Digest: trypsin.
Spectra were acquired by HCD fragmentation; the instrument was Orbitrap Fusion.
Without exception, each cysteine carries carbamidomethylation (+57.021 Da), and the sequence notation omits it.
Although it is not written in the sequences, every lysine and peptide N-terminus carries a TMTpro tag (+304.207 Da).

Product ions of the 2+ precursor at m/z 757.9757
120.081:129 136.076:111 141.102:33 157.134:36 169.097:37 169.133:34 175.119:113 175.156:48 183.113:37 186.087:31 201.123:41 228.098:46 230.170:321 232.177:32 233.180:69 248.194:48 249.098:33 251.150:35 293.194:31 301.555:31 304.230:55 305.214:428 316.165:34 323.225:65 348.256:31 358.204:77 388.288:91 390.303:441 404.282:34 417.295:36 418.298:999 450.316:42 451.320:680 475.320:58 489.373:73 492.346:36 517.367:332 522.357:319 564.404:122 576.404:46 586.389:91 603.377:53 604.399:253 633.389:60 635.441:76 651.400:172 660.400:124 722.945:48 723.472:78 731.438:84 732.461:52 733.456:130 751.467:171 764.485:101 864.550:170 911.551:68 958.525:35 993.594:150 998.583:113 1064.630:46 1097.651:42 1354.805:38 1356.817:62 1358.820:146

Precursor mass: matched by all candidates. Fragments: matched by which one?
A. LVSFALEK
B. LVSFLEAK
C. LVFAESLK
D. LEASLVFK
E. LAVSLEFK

Answer: B

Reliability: confident
Fragment annotation: 120.081 -> F immonium, 305.214 -> cleaved tag, 390.303 -> a1, 418.298 -> b1, 451.320 -> y1, 489.373 -> a2, 517.367 -> b2, 522.357 -> y2, 576.404 -> a3, 586.389 -> b3-H2O, 604.399 -> b3, 633.389 -> y3-H2O, 651.400 -> y3, 723.472 -> a4, 733.456 -> b4-H2O, 751.467 -> b4, 764.485 -> y4, 864.550 -> b5, 911.551 -> y5, 993.594 -> b6, 998.583 -> y6, 1064.630 -> b7, 1097.651 -> y7